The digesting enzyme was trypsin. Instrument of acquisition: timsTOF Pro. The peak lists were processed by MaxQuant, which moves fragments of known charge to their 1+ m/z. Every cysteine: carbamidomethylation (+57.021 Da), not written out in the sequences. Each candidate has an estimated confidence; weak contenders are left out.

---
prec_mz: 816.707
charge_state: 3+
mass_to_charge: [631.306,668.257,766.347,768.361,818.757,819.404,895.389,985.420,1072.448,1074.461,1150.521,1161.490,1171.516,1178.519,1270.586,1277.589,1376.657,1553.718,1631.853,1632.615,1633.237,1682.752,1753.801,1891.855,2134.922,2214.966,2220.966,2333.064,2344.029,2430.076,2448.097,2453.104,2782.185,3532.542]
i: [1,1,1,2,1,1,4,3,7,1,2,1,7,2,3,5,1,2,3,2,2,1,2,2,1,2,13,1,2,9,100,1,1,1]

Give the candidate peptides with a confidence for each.
1. NISDQHAEPWVVSGCHSFYSK, probability 99%

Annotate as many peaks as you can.
631.306 (y5) | 766.347 (b7) | 768.361 (y6) | 895.389 (b8) | 985.420 (y8) | 1072.448 (y9) | 1150.521 (a10) | 1161.490 (b10-NH3) | 1171.516 (y10) | 1178.519 (b10) | 1270.586 (y11) | 1277.589 (b11) | 1376.657 (b12) | 1553.718 (y13) | 1682.752 (y14) | 1753.801 (y15) | 2214.966 (b19) | 2220.966 (y19) | 2448.097 (prec)

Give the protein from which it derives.
Anaphase-promoting complex subunit 7 (Anapc7, Q9WVM3), residues 299 to 319.